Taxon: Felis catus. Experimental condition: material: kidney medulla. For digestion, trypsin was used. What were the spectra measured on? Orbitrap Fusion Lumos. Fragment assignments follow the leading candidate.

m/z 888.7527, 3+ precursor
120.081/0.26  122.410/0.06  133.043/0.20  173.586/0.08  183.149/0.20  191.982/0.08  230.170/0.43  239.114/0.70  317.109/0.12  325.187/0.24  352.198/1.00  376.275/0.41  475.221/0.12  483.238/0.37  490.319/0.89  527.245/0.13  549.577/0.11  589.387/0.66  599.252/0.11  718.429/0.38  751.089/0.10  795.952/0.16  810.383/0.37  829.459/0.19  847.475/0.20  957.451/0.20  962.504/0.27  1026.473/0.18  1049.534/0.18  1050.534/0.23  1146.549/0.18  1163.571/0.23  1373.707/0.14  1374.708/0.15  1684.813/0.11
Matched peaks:
- 376.275: y1
- 490.319: y2
- 589.387: y3
- 718.429: y4
- 847.475: y5
- 962.504: y6
- 1049.534: y7
- 1163.571: y8
- 1373.707: y10
- 239.114: b2
- 352.198: b3
- 483.238: b4
- 810.383: b7
- 957.451: b8
- 829.459: y5-H2O
- 1146.549: y8-NH3
- 1026.473: b9-H2O
- 317.109: NSD internal
- 325.187: PLN internal
- 475.221: PTEF internal
- 527.245: PLNSD internal
- 120.081: Imm-F
- 133.043: Imm-C(cam)
- 230.170: cleaved tag
- 1050.534: y7 M+1
- 1374.708: y10 M+1
Sequence: THIMPTEFSSC(+57.02)PLNSDEEVNK(+229.16) 99%
Mods: carbamidomethylation on C11 and a TMT 6/10/11-plex tag on K21
Molecular formula: C110[13C]4H179N28[15N]O40S2
Theoretical neutral mass: 2663.2410 Da
Share of listed intensity explained: 89%
Cleavages seen: 14 of 20
Residues whose order the peaks leave open: T1-H2, P5-E7, S9-C11, P12-L13